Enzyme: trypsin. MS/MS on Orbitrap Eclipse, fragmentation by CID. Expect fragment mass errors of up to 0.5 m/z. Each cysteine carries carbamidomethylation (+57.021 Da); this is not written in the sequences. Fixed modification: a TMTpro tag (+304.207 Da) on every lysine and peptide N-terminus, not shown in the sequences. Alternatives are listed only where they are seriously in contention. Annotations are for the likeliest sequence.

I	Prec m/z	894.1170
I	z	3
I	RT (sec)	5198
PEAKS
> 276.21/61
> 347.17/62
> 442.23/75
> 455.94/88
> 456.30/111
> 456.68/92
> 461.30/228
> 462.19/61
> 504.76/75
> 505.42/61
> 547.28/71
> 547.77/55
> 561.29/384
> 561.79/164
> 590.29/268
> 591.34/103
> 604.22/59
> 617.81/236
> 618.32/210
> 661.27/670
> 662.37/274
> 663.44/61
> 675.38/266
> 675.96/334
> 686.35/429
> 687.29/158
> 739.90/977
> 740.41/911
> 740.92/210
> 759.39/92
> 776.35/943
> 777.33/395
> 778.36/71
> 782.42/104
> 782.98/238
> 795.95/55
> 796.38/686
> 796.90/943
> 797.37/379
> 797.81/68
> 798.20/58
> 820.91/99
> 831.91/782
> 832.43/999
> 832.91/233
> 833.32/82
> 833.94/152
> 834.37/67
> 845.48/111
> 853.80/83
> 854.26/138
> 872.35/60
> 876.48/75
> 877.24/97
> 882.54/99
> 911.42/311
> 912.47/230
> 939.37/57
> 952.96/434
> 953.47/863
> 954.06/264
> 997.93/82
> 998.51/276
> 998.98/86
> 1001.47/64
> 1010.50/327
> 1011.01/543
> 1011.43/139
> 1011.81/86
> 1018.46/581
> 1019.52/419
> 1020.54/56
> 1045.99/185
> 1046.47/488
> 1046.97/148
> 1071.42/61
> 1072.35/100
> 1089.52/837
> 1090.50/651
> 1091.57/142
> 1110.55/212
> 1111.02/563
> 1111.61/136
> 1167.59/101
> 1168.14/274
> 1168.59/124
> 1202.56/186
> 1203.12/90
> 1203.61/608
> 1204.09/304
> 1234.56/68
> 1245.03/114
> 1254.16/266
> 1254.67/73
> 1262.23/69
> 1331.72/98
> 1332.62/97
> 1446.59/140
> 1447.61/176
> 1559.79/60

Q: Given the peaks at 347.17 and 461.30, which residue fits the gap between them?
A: The match is asparagine (N): gap 114.13, residue mass 114.04.

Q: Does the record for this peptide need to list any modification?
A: No modification to report.

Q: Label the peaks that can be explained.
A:
| m/z | ion |
|---|---|
| 276.21 | y2 |
| 347.17 | y3 |
| 461.30 | y4 |
| 590.29 | y5 |
| 661.27 | y6 |
| 776.35 | y7 |
| 1018.46 | y9 |
| 1089.52 | y10 |
| 1202.56 | y11 |
| 1446.59 | y13 |
| 1559.79 | y14 |
| 997.93 | y18²⁺ |
| 442.23 | b1 |
| 686.35 | b3 |
| 911.42 | b5 |
| 456.30 | b5²⁺ |
| 504.76 | b6²⁺ |
| 561.29 | b7²⁺ |
| 1234.56 | b8 |
| 617.81 | b8²⁺ |
| 675.38 | b9²⁺ |
| 739.90 | b10²⁺ |
| 796.90 | b11²⁺ |
| 832.43 | b12²⁺ |
| 953.47 | b14²⁺ |
| 1011.01 | b15²⁺ |
| 1045.99 | b16²⁺ |
| 1111.02 | b17²⁺ |
| 1167.59 | b18²⁺ |
| 1203.12 | b19²⁺ |
| 759.39 | y7-NH3 |
| 872.35 | y8-NH3 |
| 1071.42 | y10-H2O |
| 876.48 | y16-H2O²⁺ |
| 1331.72 | y12 or b9-H2O |
| 462.19 | y4 iso1 |
| 591.34 | y5 iso1 |
| 662.37 | y6 iso1 |
| 687.29 | b3 iso1 |
| 777.33 | y7 iso1 |
| 912.47 | b5 iso1 |
| 1019.52 | y9 iso1 |
| 1090.50 | y10 iso1 |

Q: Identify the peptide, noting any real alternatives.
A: HEDPQPLLDEIAELDAENATR
Match probability: 99%
Other contenders: none in contention

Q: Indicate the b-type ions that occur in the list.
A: b1, b3, b5, b6, b7, b8, b9, b10, b11, b12, b14, b15, b16, b17, b18 and b19.